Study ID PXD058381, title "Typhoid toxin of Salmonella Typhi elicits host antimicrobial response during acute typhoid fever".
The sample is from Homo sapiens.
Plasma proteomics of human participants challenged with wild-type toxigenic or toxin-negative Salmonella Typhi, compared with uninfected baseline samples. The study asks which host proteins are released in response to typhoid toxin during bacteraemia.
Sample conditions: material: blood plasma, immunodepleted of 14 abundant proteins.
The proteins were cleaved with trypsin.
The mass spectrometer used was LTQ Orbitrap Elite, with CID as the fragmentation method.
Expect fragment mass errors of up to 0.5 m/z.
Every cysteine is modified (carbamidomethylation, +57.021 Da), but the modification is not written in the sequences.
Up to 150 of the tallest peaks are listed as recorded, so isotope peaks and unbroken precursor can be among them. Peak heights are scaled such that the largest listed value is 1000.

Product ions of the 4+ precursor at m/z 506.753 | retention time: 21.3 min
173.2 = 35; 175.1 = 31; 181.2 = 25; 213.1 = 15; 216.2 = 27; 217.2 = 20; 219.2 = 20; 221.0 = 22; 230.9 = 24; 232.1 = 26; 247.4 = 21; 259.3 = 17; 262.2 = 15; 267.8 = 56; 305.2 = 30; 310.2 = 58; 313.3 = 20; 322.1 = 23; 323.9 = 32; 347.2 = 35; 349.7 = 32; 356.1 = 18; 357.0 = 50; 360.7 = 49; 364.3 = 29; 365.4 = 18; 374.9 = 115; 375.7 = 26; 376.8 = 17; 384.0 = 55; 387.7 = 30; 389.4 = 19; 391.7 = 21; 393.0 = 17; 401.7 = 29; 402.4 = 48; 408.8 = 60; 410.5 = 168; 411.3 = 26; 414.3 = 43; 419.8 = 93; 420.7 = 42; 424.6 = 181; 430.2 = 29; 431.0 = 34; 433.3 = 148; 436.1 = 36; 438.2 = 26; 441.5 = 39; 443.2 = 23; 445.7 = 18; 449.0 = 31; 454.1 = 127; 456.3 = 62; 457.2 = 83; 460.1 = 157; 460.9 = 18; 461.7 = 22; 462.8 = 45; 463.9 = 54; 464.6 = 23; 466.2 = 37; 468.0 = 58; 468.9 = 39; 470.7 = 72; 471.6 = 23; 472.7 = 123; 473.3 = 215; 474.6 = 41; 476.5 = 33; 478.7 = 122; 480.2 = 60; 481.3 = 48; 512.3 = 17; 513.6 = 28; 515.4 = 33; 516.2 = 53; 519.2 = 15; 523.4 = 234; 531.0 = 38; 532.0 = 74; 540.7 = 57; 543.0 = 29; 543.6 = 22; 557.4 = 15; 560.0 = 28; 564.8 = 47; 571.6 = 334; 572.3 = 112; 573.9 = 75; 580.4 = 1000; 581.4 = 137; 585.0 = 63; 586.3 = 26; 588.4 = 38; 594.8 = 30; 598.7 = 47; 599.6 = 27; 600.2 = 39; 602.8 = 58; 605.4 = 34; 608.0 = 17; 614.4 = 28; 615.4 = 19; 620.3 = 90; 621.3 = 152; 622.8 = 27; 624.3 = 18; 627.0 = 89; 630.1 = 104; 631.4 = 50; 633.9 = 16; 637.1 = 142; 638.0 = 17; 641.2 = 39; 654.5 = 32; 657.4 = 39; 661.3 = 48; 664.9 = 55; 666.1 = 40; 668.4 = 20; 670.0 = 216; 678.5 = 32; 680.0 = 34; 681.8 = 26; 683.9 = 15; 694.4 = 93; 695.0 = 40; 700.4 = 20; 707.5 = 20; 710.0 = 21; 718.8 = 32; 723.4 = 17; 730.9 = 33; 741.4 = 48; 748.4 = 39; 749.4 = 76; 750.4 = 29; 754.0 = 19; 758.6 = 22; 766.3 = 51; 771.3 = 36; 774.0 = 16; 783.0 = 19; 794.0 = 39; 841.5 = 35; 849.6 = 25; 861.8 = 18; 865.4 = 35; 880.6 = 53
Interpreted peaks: 175.1 = y1; 347.2 = y3; 460.1 = y4; 472.7 = y8++; 523.4 = y9++; 580.4 = y10++; 630.1 = y11++; 694.4 = y12++; 637.1 = b5; 766.3 = b6; 865.4 = b7; 433.3 = b7++; 571.6 = y10-H2O++; 620.3 = b5-NH3; 638.0 = b5 isotope
Interpretation: QNHEQEVNTLRSQLGDR
Certainty: very strong, 99%
Theoretical neutral mass: 2022.9831 Da; Intensity explained: 31%; Bonds covered: 8 of 16